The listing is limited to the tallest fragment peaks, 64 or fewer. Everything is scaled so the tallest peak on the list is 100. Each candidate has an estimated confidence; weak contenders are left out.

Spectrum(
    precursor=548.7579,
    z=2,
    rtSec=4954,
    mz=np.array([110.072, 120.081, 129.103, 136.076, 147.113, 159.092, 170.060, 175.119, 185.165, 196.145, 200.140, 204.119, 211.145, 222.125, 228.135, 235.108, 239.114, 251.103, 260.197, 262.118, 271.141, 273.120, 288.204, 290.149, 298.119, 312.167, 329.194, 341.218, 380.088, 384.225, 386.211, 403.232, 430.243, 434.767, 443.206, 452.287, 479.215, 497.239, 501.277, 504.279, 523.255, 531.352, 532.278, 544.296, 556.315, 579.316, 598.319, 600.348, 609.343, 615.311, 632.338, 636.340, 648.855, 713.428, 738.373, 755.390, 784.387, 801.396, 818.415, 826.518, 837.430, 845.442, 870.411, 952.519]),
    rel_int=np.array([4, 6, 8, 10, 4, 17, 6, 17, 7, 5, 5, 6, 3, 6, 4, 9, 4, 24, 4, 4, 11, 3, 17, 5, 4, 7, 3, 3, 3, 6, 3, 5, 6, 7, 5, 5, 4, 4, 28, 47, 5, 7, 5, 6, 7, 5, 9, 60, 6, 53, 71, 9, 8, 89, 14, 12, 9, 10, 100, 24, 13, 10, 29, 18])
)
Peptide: DYWQTLDR
ID confidence: 99%
Close rivals: nothing close
Mods: none
Elemental formula: C49H69N13O16
Mass error: +2.5 ppm
Matched intensity: 40%
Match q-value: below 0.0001
Source protein: MSP (Major sperm protein) domain-containing protein (BN1205_009585, A0A125YLH0)
Protein positions: 102-109
Species: Toxoplasma gondii
Interpreted peaks:
136.076	Imm-Y
159.092	Imm-W
175.119	y(1)
251.103	a(2)
273.120	y(2)-NH3
290.149	y(2)
403.232	y(3)
504.279	y(4)
615.311	y(5)-NH3
632.338	y(5)
801.396	y(6)-NH3
818.415	y(6)

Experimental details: The study's record names Homo sapiens and Toxoplasma gondii RH. Recorded for this sample: strain: RH AP2XII-1 mAID / AP2XI-2 mAID; material: infected human foreskin fibroblast cells; genotype: AP2XII-1 and AP2XI-2 conditional double knockdown (auxin-inducible degron); treatment: indole-3-acetic acid (AP2 depletion); time: 48 h; medium: DMEM with 10% fetal bovine serum. Protease: trypsin. These spectra were measured on Q Exactive HF.